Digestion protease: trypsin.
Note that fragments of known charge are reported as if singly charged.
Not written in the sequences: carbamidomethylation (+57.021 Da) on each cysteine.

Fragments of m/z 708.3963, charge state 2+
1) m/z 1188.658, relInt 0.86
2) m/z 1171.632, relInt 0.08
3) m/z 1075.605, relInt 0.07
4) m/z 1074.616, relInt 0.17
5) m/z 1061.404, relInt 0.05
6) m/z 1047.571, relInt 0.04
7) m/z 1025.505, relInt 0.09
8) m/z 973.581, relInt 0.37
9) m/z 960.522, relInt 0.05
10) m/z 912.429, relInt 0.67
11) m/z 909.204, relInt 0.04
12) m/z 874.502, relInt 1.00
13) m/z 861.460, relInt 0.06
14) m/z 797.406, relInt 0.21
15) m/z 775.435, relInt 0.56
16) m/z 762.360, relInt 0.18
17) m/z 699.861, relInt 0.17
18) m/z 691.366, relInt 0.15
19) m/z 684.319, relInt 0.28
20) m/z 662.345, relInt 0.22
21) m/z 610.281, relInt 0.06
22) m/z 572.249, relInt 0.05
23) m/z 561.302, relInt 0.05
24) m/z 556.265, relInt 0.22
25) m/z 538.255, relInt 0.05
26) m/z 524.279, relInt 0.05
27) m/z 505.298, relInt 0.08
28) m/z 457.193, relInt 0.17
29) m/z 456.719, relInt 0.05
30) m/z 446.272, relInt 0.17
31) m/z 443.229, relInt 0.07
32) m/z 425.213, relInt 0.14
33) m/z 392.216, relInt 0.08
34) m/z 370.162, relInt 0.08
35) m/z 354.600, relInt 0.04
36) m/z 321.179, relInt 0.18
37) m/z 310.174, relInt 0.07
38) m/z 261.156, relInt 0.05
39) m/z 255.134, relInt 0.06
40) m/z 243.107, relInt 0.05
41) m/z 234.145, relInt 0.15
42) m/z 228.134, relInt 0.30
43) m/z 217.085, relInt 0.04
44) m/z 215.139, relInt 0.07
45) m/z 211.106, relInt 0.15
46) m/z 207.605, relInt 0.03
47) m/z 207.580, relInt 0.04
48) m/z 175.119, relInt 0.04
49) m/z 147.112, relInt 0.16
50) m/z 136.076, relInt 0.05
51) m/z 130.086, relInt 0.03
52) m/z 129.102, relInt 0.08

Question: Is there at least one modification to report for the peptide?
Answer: Nope.

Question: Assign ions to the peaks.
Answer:
mz,ion
175.119,y1 +R
446.272,y4 +TLG
561.302,y5 +D
662.345,y6 +T
775.435,y7 +I
874.502,y8 +V
973.581,y9 +V
1074.616,y10 +T
1188.658,y11 +N
228.134,b2 +VQ
443.229,b4 +NT
1171.632,y11-NH3
211.106,b2-NH3
425.213,b4-H2O
524.279,b5-H2O
215.139,internal IT
243.107,internal QN

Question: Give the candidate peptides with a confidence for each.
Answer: VQNTVVITDTLGR
Reliability: 0.99

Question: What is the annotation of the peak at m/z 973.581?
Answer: The ion observed at m/z 973.581 is y9. It represents the last 9 residues (VVITDTLGR), charge 1+.

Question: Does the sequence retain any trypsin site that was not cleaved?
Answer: Zero missed sites.

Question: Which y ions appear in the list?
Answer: y1, y4, y5, y6, y7, y8, y9, y10 and y11.

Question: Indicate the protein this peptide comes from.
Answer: WD repeat-containing protein 75 (LOC113498556, A0A7E5W192, Trichoplusia ni), residues 219 to 231.